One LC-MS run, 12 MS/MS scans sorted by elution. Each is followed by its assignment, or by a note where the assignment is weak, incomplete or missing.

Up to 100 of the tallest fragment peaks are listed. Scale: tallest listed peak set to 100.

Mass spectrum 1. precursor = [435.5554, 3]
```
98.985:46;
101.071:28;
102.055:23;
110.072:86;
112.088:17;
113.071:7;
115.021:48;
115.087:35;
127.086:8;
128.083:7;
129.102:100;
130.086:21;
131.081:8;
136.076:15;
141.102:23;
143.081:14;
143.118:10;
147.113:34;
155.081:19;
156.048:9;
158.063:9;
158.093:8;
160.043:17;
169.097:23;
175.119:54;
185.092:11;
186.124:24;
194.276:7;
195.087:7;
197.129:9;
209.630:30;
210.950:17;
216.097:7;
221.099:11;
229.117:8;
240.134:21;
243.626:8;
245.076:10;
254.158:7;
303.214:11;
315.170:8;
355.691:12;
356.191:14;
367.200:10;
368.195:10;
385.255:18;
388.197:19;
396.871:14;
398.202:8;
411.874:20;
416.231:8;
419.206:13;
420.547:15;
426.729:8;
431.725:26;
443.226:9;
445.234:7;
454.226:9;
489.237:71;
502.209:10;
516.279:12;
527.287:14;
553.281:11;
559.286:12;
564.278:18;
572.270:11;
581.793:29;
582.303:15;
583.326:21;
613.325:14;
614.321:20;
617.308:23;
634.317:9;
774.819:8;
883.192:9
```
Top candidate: AAK(+57.02)DEVSESRR (leaning); alternatively (+57.02)-AAKDEVSESRR (doubtful)
Positional isomers that this scan does not fully resolve.
Ion assignments (first sequence): {"y8^2": 489.237, "y1": 175.119, "a2": 115.087, "y3^2": 209.630, "y9^2": 581.793, "y7^2": 431.725, "y10^2": 617.308, "imm(E)": 102.055, "y9^3": 388.197, "imm(R-NH3)": 112.088, "b2": 143.081, "b5": 572.270, "y6^2": 367.200, "b4": 443.226, "y5": 634.317, "y1-NH3": 158.093}

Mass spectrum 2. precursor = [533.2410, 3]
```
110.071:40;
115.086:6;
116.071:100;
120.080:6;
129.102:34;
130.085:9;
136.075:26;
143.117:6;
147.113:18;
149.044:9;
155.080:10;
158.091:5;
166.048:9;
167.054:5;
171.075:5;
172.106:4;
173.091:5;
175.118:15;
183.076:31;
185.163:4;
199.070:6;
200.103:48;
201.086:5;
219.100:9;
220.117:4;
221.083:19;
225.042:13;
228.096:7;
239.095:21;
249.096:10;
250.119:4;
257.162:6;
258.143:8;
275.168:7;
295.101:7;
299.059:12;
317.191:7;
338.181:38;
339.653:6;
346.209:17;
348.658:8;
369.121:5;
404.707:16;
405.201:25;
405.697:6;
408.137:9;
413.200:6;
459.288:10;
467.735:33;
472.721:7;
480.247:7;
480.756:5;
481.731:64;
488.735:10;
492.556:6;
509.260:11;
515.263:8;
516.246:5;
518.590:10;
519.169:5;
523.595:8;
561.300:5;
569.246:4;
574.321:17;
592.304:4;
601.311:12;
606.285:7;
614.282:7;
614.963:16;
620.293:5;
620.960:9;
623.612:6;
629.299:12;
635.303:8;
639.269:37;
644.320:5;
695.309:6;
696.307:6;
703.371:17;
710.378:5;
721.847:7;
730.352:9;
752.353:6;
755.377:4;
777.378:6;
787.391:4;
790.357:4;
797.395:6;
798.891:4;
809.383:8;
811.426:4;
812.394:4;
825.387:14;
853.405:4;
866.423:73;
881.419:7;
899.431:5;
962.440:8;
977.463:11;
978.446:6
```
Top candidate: QHAYSM(+57.02)ALGEDYR (doubtful)
Ion assignments: {"imm(H)": 110.071, "y2": 338.181, "y5": 639.269, "imm(Y)": 136.075, "y1": 175.118, "b2-NH3": 249.096, "y6": 752.353, "y1-NH3": 158.091, "b5-H2O": 569.246}

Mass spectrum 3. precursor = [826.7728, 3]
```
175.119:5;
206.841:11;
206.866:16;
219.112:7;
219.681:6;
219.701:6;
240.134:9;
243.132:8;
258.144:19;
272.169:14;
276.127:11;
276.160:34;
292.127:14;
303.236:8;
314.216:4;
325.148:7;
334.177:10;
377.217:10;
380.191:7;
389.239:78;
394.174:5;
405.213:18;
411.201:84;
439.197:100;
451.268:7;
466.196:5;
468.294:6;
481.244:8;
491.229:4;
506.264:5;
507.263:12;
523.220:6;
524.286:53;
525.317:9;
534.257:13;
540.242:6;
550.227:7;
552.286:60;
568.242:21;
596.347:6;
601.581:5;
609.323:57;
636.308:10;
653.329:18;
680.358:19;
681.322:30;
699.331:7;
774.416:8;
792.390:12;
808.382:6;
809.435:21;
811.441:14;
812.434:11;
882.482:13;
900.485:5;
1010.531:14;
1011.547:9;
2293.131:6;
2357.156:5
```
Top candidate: QGPPQ(+0.98)KPPGPAGPTRQASQAGPVPR isolated at M+1 (tentative); alternatively QGPPQKPPGPAGPTRQASQAGPVPR isolated at M+2 (doubtful); alternatively Q(+0.98)GPPQKPPGPAGPTRQASQAGPVPR isolated at M+1 (doubtful); alternatively QGPPQKPPGPAGPTRQ(+0.98)ASQAGPVPR isolated at M+1 (doubtful)
A deamidated peptide is hard to tell from a heavier isotope of the unmodified one.
Ion assignments (first sequence): {"y2": 272.169, "y10": 1010.531, "y8": 811.441, "y9": 882.482, "y5": 525.317, "y4-NH3": 451.268, "b4": 380.191, "y6": 596.347, "y4": 468.294, "y1": 175.119, "b5-H2O": 491.229}

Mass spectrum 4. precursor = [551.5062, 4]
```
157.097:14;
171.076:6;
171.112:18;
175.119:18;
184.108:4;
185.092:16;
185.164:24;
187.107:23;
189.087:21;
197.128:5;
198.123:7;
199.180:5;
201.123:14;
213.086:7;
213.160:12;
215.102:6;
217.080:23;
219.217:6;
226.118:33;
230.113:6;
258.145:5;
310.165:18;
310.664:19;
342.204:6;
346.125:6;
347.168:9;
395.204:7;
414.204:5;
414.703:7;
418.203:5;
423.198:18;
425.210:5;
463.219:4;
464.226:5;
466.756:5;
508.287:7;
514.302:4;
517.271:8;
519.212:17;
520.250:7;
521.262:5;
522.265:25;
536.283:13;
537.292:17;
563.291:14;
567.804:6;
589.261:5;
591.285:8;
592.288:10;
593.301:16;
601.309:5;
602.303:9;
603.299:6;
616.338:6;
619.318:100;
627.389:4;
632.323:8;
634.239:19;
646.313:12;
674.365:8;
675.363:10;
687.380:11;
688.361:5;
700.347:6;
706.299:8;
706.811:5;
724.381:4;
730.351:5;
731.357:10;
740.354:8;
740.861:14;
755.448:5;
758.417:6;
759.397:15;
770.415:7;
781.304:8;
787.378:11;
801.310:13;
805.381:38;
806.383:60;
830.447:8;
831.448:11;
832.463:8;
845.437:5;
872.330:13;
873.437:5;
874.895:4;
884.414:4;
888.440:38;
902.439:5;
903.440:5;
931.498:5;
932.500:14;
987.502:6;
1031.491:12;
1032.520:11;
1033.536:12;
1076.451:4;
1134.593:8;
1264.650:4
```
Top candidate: (+57.02)-ATPQHTVSFTC(+57.02)ESHGFSPR (doubtful)
Ion assignments: {"y1": 175.119, "y5": 563.291, "y7": 787.378, "b5": 592.288, "b6^2": 347.168, "y12^2": 706.299, "b2": 230.113, "y6": 700.347, "y10^2": 589.261, "y15^2": 874.895, "y9": 1076.451}

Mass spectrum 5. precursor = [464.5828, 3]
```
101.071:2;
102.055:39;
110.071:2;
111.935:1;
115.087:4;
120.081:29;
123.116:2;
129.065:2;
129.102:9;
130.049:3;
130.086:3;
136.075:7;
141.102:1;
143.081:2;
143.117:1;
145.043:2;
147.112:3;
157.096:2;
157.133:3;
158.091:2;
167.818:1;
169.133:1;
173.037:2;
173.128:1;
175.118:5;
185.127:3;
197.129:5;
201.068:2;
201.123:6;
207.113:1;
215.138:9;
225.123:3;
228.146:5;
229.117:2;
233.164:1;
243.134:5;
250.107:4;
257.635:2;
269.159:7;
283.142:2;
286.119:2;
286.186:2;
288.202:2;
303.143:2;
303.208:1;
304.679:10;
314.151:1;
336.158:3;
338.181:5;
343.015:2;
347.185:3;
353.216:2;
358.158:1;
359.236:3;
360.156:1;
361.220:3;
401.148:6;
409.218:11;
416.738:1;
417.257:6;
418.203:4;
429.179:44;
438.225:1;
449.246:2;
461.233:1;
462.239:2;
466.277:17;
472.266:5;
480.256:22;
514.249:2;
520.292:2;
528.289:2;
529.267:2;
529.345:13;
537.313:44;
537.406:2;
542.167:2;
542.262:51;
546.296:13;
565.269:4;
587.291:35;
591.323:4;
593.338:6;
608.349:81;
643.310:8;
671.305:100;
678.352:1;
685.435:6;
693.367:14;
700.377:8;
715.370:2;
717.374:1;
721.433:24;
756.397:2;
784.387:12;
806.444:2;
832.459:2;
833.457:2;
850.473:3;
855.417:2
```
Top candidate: M(+15.99)ALD(-18.01)IEIAAYRK (leaning)
Ion assignments: {"b6": 671.305, "y5": 608.349, "b5": 542.262, "y4": 537.313, "b4": 429.179, "imm(E)": 102.055, "y6": 721.433, "y3": 466.277, "b7": 784.387, "y5^2": 304.679, "y1-H2O": 129.102, "internal-IE-CO": 215.138, "a6": 643.310, "y4^2": 269.159, "imm(Y)": 136.075, "internal-IE": 243.134, "internal-AA-CO": 115.087, "y5-NH3": 591.323, "y7": 850.473, "internal-AL": 185.127, "y1": 147.112, "y6^2": 361.220, "internal-AL-CO": 157.133, "internal-IE-H2O": 225.123, "y1-NH3": 130.086, "y2-NH3": 286.186, "y4-NH3": 520.292, "a7": 756.397, "internal-AA": 143.081, "b8": 855.417, "b2-H2O": 201.068, "y7-NH3": 833.457, "y3-NH3": 449.246, "y7-H2O": 832.459, "b3-H2O": 314.151, "y7-H2O^2": 416.738}

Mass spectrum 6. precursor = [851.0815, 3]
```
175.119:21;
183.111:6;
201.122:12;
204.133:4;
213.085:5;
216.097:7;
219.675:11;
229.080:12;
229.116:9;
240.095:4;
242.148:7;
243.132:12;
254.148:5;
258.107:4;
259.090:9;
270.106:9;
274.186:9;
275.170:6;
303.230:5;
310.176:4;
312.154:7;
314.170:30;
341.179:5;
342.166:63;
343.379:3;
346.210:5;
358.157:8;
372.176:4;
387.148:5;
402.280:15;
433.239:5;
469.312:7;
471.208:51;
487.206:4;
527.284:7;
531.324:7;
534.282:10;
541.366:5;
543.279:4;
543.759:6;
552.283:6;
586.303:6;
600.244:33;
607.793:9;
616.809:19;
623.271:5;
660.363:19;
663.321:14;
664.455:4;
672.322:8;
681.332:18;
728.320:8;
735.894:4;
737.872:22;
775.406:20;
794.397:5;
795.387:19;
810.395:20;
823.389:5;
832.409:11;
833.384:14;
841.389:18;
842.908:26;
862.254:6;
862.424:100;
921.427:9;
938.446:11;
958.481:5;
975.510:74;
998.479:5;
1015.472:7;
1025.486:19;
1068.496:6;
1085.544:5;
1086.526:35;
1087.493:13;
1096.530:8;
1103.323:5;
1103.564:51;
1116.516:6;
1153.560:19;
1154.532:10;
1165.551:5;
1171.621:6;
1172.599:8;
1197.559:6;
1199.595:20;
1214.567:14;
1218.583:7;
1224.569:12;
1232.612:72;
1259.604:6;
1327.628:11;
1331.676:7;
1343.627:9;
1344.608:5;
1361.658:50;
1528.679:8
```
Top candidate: unassigned

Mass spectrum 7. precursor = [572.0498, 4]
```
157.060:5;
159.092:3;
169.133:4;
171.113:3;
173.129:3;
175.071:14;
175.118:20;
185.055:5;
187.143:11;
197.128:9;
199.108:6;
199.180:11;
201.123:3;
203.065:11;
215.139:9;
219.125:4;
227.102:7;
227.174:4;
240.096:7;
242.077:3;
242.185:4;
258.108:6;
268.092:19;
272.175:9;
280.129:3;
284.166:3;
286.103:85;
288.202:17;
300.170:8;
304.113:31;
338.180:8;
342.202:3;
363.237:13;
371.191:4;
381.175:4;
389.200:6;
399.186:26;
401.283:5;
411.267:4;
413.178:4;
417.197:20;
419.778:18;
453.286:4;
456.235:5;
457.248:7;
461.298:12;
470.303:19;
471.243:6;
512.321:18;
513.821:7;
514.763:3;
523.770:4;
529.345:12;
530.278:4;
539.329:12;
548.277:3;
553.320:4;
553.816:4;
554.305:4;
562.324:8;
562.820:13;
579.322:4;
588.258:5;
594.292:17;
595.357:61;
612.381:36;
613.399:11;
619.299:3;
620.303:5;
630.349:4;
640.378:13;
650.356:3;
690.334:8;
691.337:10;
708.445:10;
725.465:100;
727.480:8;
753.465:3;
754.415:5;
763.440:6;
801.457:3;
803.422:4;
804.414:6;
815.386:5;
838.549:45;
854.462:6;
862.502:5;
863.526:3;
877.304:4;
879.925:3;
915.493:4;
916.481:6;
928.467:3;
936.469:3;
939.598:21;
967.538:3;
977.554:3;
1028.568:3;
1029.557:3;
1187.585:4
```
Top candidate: IWILTGDKQETAINIGHSC(+57.02)K isolated at M+1 (tentative)
Ion assignments: {"y7-H2O^2": 399.186, "a2": 272.175, "b2": 300.170, "y5": 588.258, "y7": 815.386, "y16^2": 879.925, "y17^2": 936.469, "y8": 928.467, "imm(W)": 159.092}

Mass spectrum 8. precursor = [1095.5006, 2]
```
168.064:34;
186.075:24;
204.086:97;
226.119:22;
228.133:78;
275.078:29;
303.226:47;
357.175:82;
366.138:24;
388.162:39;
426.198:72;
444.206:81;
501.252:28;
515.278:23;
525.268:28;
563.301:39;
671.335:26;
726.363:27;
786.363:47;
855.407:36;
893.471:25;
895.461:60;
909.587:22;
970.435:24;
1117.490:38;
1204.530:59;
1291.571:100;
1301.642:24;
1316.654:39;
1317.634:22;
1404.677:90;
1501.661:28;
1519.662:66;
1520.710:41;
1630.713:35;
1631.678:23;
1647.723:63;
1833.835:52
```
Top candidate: (+57.02)-LGESVQDLSSFDEYSSELK (leaning)
Ion assignments: {"y11": 1291.571, "b3": 357.175, "b4": 444.206, "b2": 228.133, "b4-H2O": 426.198, "y13": 1519.662, "y14": 1647.723, "y10": 1204.530, "y16": 1833.835, "b7": 786.363, "y5": 563.301, "y9": 1117.490, "y7": 855.407, "y14-NH3": 1630.713, "b5-H2O": 525.268, "y13-H2O": 1501.661, "y6": 726.363, "b6": 671.335, "y8": 970.435}

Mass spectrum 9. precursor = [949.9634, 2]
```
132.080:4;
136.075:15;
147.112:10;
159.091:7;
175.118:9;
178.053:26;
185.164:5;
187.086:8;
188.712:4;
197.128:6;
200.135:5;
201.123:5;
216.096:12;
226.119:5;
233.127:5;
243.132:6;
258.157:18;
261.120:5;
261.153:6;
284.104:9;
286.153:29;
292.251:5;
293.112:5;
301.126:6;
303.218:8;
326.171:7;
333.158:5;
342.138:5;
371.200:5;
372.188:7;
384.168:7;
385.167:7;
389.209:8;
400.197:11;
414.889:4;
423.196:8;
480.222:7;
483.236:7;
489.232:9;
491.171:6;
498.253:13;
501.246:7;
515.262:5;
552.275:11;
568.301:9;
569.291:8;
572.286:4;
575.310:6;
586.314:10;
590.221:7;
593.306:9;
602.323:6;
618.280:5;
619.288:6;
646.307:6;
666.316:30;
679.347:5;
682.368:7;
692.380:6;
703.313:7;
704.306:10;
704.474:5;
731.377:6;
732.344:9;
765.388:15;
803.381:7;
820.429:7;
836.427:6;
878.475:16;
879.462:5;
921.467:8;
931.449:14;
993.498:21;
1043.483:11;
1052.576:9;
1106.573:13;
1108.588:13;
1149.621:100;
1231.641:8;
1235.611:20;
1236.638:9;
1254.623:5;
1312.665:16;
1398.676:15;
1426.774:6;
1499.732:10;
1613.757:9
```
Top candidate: VWNTYELDLVNYQNK (confident)
Chemical formula: C87H127N21O27; Precursor mass error: -4.6 ppm; Intensity explained: 34%; Cleavages seen: 13 of 14; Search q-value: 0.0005; Stretches of unproven order: V1-W2
Ion assignments: {"y5": 666.316, "b2": 286.153, "y8": 993.498, "y10": 1235.611, "a2": 258.157, "y7": 878.475, "y11": 1398.676, "y6": 765.388, "imm(Y)": 136.075, "y9": 1106.573, "y4": 552.275, "b3": 400.197, "y12": 1499.732, "y1": 147.112, "y13": 1613.757, "y3": 389.209, "imm(W)": 159.091, "y3-NH3": 372.188, "b4-H2O": 483.236, "b4": 501.246, "y2": 261.153, "b5-H2O": 646.307, "y3-H2O": 371.200}

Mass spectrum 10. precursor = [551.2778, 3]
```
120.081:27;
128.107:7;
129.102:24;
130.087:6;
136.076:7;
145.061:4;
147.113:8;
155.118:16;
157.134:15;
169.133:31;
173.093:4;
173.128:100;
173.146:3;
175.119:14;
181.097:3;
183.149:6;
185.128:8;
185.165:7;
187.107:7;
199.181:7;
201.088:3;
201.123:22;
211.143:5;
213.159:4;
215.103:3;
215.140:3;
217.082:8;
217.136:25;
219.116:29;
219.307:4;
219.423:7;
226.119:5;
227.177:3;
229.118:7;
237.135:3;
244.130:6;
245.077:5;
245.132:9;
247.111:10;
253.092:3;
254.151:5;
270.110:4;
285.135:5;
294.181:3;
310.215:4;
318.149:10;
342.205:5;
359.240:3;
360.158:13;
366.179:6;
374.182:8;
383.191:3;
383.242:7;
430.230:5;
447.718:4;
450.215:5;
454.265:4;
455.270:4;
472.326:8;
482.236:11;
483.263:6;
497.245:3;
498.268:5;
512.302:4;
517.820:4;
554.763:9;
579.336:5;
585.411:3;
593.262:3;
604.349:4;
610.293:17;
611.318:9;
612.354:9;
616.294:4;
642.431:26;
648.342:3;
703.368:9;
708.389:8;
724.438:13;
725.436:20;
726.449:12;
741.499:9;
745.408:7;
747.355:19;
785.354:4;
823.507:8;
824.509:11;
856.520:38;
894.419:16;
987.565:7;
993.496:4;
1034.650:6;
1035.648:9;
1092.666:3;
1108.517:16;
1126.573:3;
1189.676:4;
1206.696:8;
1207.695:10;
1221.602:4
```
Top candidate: M(+15.99)VALIDVFHQYSGR (confident)
Chemical formula: C74H114N20O21S; Precursor mass error: -4.4 ppm; Intensity explained: 25%; Cleavages seen: 10 of 13; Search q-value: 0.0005; Stretches of unproven order: M1-V2, Y11-G13
Ion assignments: {"a2": 219.116, "imm(F)": 120.081, "y6": 747.355, "y5": 610.293, "y7": 894.419, "y9": 1108.517, "y1": 175.119, "y4": 482.236, "b2": 247.111, "b3": 318.149, "y12^2": 703.368, "y9^2": 554.763, "y6^2": 374.182, "imm(Y)": 136.076, "b3-CH4SO": 254.151, "internal-LID": 342.205, "y8": 993.496, "y7^2": 447.718, "y10": 1221.602, "y5-NH3": 593.262, "y8^2": 497.245}

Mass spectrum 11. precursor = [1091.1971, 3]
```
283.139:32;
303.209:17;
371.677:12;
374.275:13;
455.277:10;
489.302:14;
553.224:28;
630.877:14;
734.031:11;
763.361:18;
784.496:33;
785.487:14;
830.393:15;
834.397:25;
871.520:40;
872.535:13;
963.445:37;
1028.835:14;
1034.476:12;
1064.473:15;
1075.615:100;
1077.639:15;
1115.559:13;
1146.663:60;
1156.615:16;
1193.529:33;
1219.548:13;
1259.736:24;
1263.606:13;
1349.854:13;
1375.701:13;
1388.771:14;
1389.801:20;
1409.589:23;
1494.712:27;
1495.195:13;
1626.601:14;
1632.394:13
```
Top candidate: NAPPGGDEPLAETESESEAELAGFSPVVDVKK isolated at M+2 (fairly confident)
Chemical formula: C141H221N35O54; Intensity explained: 45%; Cleavages seen: 10 of 31; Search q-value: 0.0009; Stretches of unproven order: N1-A2, P4-A19, G23-F24, P26-V28, V30-K32
Ion assignments: {"y10": 1075.615, "y11": 1146.663, "y8": 871.520, "y7": 784.496, "b3": 283.139, "internal-PPGGDE": 553.224, "y12": 1259.736, "y13": 1388.771, "y4": 489.302, "y30^3": 1028.835, "y3": 374.275}

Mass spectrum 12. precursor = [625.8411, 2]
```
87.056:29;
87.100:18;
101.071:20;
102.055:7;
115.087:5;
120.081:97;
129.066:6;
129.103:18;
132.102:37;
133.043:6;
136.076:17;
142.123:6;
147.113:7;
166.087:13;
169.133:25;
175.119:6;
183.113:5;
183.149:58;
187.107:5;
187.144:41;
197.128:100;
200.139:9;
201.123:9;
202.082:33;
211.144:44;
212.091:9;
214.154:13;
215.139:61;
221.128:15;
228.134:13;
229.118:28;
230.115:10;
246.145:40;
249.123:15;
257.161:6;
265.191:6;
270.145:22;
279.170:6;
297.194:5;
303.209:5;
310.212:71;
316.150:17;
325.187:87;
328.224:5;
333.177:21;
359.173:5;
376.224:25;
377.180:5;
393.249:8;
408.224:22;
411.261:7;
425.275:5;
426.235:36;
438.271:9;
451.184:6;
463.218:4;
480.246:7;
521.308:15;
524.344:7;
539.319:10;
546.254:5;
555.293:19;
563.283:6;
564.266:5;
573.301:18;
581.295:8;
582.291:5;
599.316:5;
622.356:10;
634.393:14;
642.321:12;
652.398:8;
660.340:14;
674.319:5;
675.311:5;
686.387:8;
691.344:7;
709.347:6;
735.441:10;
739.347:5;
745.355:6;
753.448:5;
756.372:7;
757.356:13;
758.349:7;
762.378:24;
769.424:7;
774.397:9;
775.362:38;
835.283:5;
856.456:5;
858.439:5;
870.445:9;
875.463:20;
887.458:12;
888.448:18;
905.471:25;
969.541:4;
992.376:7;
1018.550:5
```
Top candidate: (+57.02)-AKIDNYIPIF (tentative); alternatively AK(+57.02)IDNYIPIF (doubtful); alternatively AKID(+57.02)NYIPIF (doubtful)
Positional isomers that this scan does not fully resolve.
Ion assignments (first sequence): {"imm(F)": 120.081, "imm(N)": 87.056, "y3": 376.224, "b6": 762.378, "a1": 101.071, "b7": 875.463, "imm(Y)": 136.076, "y1": 166.087, "y2": 279.170, "b2": 257.161, "b6-NH3": 745.355, "b1": 129.066, "b7-NH3": 858.439, "b5": 599.316, "b5-NH3": 582.291}

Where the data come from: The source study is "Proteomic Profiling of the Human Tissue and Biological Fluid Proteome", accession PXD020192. The sample material stems from Homo sapiens. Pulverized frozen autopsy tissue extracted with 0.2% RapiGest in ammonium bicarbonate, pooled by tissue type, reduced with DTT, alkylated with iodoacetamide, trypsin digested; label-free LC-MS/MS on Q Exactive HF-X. Cleavage enzyme: trypsin. The experiment used HCD for fragmentation.